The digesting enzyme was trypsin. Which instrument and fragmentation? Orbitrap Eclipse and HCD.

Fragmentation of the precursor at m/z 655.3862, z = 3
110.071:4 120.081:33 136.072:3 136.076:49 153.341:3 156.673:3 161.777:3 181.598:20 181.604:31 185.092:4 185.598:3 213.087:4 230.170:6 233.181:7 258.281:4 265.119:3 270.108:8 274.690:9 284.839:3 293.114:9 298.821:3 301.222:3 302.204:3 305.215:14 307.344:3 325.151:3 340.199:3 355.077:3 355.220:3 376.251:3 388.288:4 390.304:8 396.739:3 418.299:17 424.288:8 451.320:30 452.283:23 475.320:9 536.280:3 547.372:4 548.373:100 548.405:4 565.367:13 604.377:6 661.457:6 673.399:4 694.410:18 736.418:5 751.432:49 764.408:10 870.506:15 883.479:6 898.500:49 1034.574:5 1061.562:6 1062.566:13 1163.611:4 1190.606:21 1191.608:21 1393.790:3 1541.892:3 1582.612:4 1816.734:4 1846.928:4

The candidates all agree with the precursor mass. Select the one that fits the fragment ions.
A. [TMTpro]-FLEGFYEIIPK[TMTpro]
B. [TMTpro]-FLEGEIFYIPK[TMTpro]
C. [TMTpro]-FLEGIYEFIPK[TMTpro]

A
The counts of b and y ions that match are 11 for A, 8 for B and 8 for C.

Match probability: 99%
Identified fragments: 451.320: y1, 548.373: y2, 274.690: y2++, 661.457: y3, 452.283: b1, 565.367: b2, 694.410: b3, 751.432: b4, 898.500: b5, 1061.562: b6, 1190.606: b7, 424.288: a1, 870.506: a5, 265.119: internal-YE-CO, 293.114: internal-YE, 120.081: imm F, 136.076: imm Y, 305.215: cleaved tag, 1191.608: b7 isotope